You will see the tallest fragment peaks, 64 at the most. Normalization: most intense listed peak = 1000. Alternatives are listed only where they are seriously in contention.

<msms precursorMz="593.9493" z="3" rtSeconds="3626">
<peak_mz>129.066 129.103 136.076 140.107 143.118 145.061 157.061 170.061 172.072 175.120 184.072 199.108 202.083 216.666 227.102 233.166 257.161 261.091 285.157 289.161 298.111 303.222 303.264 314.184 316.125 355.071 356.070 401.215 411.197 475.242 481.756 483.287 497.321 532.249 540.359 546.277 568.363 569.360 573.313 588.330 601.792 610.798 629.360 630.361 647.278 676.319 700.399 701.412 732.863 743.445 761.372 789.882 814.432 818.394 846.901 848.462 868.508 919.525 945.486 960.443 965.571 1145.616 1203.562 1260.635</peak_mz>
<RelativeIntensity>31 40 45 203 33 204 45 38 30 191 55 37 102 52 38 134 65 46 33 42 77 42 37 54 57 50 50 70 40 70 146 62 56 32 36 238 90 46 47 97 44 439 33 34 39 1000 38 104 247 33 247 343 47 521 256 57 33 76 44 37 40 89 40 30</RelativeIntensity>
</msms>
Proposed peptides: {"SGGGGLMEEMNAMLARR": "firm"}
PTMs: none
Elemental formula: C70H122N24O24S3
Calculated mass: 1778.8226 Da
Precursor mass error: +2.0 ppm
Cleavages seen: 10 of 16
Source protein: Vasodilator-stimulated phosphoprotein (VASP, P50552)
Protein positions: 258-274
Order not fixed by the main ion series: M10-R16
Assigned peaks: 145.061 = b2 | 172.072 = int(GGG) | 175.120 = y1 | 184.072 = b3-H2O | 202.083 = b3 | 261.091 = int(ME) | 285.157 = int(GGGL) | 316.125 = b5 | 411.197 = b6-H2O | 481.756 = y8^2 | 546.277 = y9^2 | 601.792 = y10-H2O^2 | 610.798 = y10^2 | 629.360 = y5-NH3 | 676.319 = y11^2 | 700.399 = y6-NH3 | 732.863 = y12^2 | 761.372 = y13^2 | 789.882 = y14^2 | 814.432 = y7-NH3 | 818.394 = y15^2 | 846.901 = y16^2 | 945.486 = y8-NH3 | 1203.562 = y10-NH3

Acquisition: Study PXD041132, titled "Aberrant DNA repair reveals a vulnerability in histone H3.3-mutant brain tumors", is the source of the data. Species sampled: Homo sapiens. Conditions of this sample: strain: U2OS; material: cells (histone gel bands from total extract). The proteins were cleaved with trypsin. How were the spectra acquired? On Q Exactive HF, using HCD.